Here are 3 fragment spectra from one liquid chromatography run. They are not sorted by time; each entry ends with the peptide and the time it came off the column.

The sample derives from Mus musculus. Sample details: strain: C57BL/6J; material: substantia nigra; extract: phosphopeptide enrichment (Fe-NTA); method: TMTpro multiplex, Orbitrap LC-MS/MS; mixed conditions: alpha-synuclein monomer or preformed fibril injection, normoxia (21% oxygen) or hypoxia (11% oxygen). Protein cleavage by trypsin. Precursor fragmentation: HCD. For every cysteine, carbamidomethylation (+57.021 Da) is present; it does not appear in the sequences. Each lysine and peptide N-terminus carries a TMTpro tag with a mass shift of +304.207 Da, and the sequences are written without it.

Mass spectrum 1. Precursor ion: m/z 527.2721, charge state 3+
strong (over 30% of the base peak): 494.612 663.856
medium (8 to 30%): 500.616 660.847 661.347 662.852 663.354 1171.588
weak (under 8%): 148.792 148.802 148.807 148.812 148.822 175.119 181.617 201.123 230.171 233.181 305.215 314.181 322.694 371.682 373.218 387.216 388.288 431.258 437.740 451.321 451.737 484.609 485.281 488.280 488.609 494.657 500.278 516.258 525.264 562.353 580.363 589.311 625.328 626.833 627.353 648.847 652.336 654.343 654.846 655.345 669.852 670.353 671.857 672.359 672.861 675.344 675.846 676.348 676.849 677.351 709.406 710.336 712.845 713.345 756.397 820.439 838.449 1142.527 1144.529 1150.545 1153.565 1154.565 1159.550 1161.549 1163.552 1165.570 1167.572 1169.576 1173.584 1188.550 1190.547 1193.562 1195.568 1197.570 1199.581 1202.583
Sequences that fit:
  GS[Phospho]GREEEK, probability 99%
Matched peaks: 451.321: y1, 580.363: y2, 709.406: y3, 838.449: y4, 371.682: b4(2+), 562.353: y2-H2O, 820.439: y4-H2O, 431.258: b2-H3PO4, 488.280: b3-H3PO4, 322.694: b4-H3PO4(2+), 387.216: b5-H3PO4(2+), 451.737: b6-H3PO4(2+), 516.258: b7-H3PO4(2+), 494.612: precursor-H3PO4(3+), 305.215: tag ion
tR = 9.6 min

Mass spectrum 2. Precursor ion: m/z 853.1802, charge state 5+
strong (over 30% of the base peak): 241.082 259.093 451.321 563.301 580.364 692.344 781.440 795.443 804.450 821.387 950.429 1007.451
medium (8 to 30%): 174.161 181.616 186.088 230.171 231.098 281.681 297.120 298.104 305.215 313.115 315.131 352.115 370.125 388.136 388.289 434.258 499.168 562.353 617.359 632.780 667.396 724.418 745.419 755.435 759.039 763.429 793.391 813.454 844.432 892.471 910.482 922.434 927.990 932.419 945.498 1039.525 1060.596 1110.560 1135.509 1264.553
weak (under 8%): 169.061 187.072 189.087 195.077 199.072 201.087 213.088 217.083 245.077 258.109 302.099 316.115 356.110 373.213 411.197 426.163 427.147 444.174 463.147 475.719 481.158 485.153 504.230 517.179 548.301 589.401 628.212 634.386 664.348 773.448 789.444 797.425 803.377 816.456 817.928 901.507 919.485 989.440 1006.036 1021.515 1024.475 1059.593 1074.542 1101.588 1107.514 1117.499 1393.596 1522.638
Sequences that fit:
  EEEEEGQEEEEEEDEGVKS[Phospho]DQAEEGGSEK, probability 99%
Matched peaks: 451.321: y1, 580.364: y2, 667.396: y3, 724.418: y4, 781.440: y5, 910.482: y6, 1039.525: y7, 1110.560: y8, 434.258: b1, 563.301: b2, 692.344: b3, 821.387: b4, 950.429: b5, 1007.451: b6, 1135.509: b7, 1264.553: b8, 1393.596: b9, 1522.638: b10, 562.353: y2-H2O, 281.681: y2-H2O(2+), 763.429: y5-H2O, 892.471: y6-H2O, 1021.515: y7-H2O, 927.990: y12-H3PO4(2+), 1006.036: y14-H3PO4(2+), 803.377: b4-H2O, 932.419: b5-H2O, 989.440: b6-H2O, 1117.499: b7-H2O, 664.348: a3, 793.391: a4, 922.434: a5, 1107.514: a7, 169.061: internal-EG-H2O, 186.088: internal-GQ, 187.072: internal-EG, 189.087: internal-SE-CO, 199.072: internal-SE-H2O, 201.087: internal-AE, 217.083: internal-SE, 231.098: internal-EE-CO, 241.082: internal-EE-H2O, 245.077: internal-ED, 258.109: internal-QE, 259.093: internal-EE, 297.120: internal-EGQ-H2O, 298.104: internal-EEG-H2O, 302.099: internal-DEG, 315.131: internal-EGQ, 316.115: internal-EEG, 370.125: internal-EEE-H2O, 388.136: internal-EEE, 444.174: internal-EEGQ, 517.179: internal-EEEE, 589.401: internal-GVK, 305.215: tag ion
tR = 28.1 min

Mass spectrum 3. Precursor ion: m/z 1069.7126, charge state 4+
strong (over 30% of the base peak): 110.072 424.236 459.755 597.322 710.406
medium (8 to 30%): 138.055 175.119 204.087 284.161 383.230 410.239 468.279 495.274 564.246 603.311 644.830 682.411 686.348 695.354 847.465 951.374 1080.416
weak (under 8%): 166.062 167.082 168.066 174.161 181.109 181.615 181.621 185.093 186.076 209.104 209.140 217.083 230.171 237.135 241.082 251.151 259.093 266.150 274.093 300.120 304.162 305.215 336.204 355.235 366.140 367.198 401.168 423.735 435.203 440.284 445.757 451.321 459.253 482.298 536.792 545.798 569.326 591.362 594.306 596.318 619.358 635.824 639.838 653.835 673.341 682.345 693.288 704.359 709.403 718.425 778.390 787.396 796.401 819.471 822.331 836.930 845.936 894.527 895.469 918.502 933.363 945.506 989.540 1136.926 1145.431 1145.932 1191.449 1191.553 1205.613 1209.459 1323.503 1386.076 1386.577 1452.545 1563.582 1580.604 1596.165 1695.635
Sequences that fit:
  YELHAATDTTPSVVVHVCES[Phospho]DQENEEEEEEMER, probability 95%
Matched peaks: 175.119: y1, 304.162: y2, 435.203: y3, 564.246: y4, 693.288: y5, 822.331: y6, 951.374: y7, 1080.416: y8, 1209.459: y9, 1323.503: y10, 1452.545: y11, 1580.604: y12, 1695.635: y13, 468.279: b1, 597.322: b2, 710.406: b3, 847.465: b4, 424.236: b4(2+), 918.502: b5, 459.755: b5(2+), 989.540: b6, 495.274: b6(2+), 545.798: b7(2+), 1205.613: b8, 603.311: b8(2+), 653.835: b9(2+), 704.359: b10(2+), 796.401: b12(2+), 845.936: b13(2+), 895.469: b14(2+), 933.363: y7-H2O, 1191.449: y9-H2O, 1563.582: y12-NH3, 1145.431: y18-H3PO4(2+), 1386.076: y23-H3PO4(2+), 536.792: b7-H2O(2+), 594.306: b8-H2O(2+), 644.830: b9-H2O(2+), 695.354: b10-H2O(2+), 787.396: b12-H2O(2+), 836.930: b13-H2O(2+), 440.284: a1, 569.326: a2, 682.411: a3, 819.471: a4, 167.082: internal-PS-H2O, 181.109: internal-HA-CO, 185.093: internal-PS, 209.104: internal-HA, 209.140: internal-VH-CO, 217.083: internal-TD, 237.135: internal-VH, 241.082: internal-EE-H2O, 251.151: internal-LH, 259.093: internal-EE, 266.150: internal-PSV-H2O, 284.161: internal-PSV, 336.204: internal-VVH, 383.230: internal-PSVV, 482.298: internal-PSVVV, 619.358: internal-PSVVVH, 110.072: H immonium, 305.215: tag ion, 1145.932: y18-H3PO4(2+) 13C, 1386.577: y23-H3PO4(2+) 13C
tR = 55.1 min